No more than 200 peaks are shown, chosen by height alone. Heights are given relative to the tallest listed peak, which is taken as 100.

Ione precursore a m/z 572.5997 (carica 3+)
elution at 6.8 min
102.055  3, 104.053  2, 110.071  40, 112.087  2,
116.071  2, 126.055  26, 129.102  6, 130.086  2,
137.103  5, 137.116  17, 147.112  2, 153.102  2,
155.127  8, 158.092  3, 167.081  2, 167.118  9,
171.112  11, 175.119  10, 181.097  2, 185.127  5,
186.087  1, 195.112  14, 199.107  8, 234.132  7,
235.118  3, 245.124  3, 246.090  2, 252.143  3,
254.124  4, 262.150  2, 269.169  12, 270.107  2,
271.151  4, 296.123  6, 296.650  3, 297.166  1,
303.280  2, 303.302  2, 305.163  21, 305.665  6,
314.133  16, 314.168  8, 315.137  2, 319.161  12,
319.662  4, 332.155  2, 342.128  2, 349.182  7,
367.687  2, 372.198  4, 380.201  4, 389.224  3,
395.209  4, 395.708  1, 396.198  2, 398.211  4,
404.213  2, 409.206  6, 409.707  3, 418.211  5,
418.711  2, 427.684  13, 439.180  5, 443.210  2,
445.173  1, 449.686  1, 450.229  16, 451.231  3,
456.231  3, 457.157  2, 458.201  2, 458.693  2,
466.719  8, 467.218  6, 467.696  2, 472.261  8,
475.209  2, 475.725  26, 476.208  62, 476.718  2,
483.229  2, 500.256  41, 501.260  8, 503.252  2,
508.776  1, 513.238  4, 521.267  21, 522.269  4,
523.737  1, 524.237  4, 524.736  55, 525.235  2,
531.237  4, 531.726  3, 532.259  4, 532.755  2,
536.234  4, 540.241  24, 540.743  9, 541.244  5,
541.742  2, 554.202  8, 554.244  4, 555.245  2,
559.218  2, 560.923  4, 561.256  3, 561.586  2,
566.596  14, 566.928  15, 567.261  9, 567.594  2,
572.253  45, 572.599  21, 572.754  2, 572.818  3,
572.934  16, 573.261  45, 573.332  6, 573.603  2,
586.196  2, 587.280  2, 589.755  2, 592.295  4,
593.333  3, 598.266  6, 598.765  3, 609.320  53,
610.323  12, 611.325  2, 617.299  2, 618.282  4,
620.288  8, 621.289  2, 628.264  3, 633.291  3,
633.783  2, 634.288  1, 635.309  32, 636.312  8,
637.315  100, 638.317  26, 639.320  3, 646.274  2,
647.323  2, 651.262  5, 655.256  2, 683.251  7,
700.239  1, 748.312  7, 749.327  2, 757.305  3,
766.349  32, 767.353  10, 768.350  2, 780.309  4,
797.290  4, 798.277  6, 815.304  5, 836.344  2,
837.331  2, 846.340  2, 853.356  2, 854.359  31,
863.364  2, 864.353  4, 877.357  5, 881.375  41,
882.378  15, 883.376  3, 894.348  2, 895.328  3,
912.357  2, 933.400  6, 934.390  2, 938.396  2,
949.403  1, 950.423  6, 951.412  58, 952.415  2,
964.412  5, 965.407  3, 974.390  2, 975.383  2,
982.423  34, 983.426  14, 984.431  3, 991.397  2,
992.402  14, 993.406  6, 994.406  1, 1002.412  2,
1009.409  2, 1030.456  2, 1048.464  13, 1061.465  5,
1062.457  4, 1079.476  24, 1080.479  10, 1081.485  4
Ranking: {"NRTQHPTDMNATSSR": "99%"}
PTMs: none
Elemental formula: C66H110N26O26S
Intensity explained: 55%
Bonds covered: 13 of 14
Species: Homo sapiens
Order not fixed by the main ion series: N1-R2
Fragment ions: 104.053 is immonium M; 110.071 is immonium H; 112.087 is immonium R-NH3; 158.092 is y(1)-NH3; 171.112 is internal PT-CO; 175.119 is y(1); 181.097 is internal PT-H2O; 186.087 is internal NA; 199.107 is internal PT; 235.118 is internal HP; 245.124 is y(2)-NH3; 246.090 is internal MN; 254.124 is b(2)-NH3; 262.150 is y(2); 271.151 is b(2); 296.123 is internal PTD-H2O; 314.133 is internal PTD; 315.137 is internal PTD iso1; 319.161 is b(5) 2+; 319.662 is b(5) 2+ iso1; 332.155 is y(3)-NH3; 349.182 is y(3); 367.687 is b(6) 2+; 372.198 is b(3); 409.206 is b(7)-H2O 2+; 409.707 is b(7)-H2O 2+ iso1; 418.211 is b(7) 2+; 418.711 is b(7) 2+ iso1; 445.173 is internal PTDM; 450.229 is y(4); 451.231 is y(4) iso1; 466.719 is b(8)-H2O 2+; 467.218 is b(8)-H2O 2+ iso1; 472.261 is a(4); 475.725 is b(8) 2+; 483.229 is b(4)-NH3; 500.256 is b(4); 501.260 is b(4) iso1; 503.252 is y(5)-H2O; 521.267 is y(5); 522.269 is y(5) iso1; 531.237 is y(10)-H2O 2+; 531.726 is y(10)-NH3 2+; 540.241 is y(10) 2+; 540.743 is y(10) 2+ iso1; 541.244 is y(10) 2+ iso2; 541.742 is y(10) 2+ iso3; 559.218 is internal PTDMN; 566.596 is parent-H2O 3+; 566.928 is parent-H2O 3+ iso1; 567.261 is parent-H2O 3+ iso2; 567.594 is parent-H2O 3+ iso3; 572.599 is parent 3+; 572.934 is parent 3+ iso1; 589.755 is b(10)-NH3 2+; 598.266 is b(10) 2+; 598.765 is b(10) 2+ iso1; 609.320 is a(5); 610.323 is a(5) iso1; 611.325 is a(5) iso2; 617.299 is y(6)-H2O; 618.282 is y(6)-NH3; 620.288 is b(5)-NH3; 621.289 is b(5)-NH3 iso1; 633.783 is b(11) 2+; 634.288 is b(11) 2+ iso1; 635.309 is y(6); 636.312 is y(6) iso1; 637.315 is b(5); 638.317 is b(5) iso1; 639.320 is b(5) iso2; 749.327 is y(7)-NH3; 766.349 is y(7); 767.353 is y(7) iso1; 768.350 is y(7) iso2; 863.364 is y(8)-H2O; 864.353 is y(8)-NH3; 881.375 is y(8); 882.378 is y(8) iso1; 883.376 is y(8) iso2; 964.412 is y(9)-H2O; 982.423 is y(9); 983.426 is y(9) iso1; 984.431 is y(9) iso2; 1061.465 is y(10)-H2O; 1079.476 is y(10); 1080.479 is y(10) iso1; 1081.485 is y(10) iso2

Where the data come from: The sample was sourced from Homo sapiens. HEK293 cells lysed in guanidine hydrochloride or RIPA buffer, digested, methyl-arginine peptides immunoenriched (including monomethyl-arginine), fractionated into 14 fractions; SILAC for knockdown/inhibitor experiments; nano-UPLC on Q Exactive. Experimental condition: strain: HEK293; material: cells; extract: total proteome; method: SILAC labelling; fraction: 04. Digestion protease: trypsin. Precursors were fragmented using HCD.